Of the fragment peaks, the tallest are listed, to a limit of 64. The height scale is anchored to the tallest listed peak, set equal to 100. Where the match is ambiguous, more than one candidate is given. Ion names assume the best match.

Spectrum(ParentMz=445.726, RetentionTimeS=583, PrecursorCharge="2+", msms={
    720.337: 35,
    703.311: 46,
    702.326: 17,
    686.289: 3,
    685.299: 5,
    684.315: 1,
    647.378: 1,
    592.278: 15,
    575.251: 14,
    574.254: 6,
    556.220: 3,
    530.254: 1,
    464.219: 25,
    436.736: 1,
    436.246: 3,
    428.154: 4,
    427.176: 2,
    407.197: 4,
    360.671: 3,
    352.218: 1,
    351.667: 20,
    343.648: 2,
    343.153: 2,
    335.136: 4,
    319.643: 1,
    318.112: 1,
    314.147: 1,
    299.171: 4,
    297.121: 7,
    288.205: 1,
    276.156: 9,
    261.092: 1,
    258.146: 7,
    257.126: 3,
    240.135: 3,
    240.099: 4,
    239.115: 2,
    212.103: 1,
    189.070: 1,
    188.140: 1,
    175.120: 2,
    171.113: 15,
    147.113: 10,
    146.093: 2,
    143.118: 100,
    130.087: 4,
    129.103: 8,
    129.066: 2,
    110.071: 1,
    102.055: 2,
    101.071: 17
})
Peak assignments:
143.118	a2
703.311	y6-NH3
720.337	y6
464.219	y4
351.667	y6-H2O 2+
702.326	y6-H2O
101.071	imm(Q)
592.278	y5
171.113	b2
575.251	y5-NH3
147.113	y1
276.156	y2
129.103	y1-H2O
258.146	y2-H2O
130.087	y1-NH3
299.171	b3
407.197	y3
360.671	y6 2+
257.126	internal QQ
102.055	imm(E)
261.092	internal ME
318.112	internal GME
189.070	internal GM
314.147	internal QQG
Plausible peptides:
* GIQQGMEK (prob. 99%)
Modifications: none
Chemical formula: C36H63N11O13S
Theoretical neutral mass: 889.4328 Da
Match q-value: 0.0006
Measured neutral mass: 889.437 Da
Residues whose order the peaks leave open: G1-I2

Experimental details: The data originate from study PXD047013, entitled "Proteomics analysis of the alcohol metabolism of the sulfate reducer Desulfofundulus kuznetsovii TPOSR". Taxon: Desulfofundulus sp. TPOSR. Recorded for this sample: strain: TPOSR (DSM 110707); genome: GCF_011393055.1; material: cells; treatment: lactate (20 mM) as electron donor; time: mid-exponential phase. The proteins underwent trypsin digestion. Fragmentation by HCD; spectra measured on Orbitrap Exploris 480.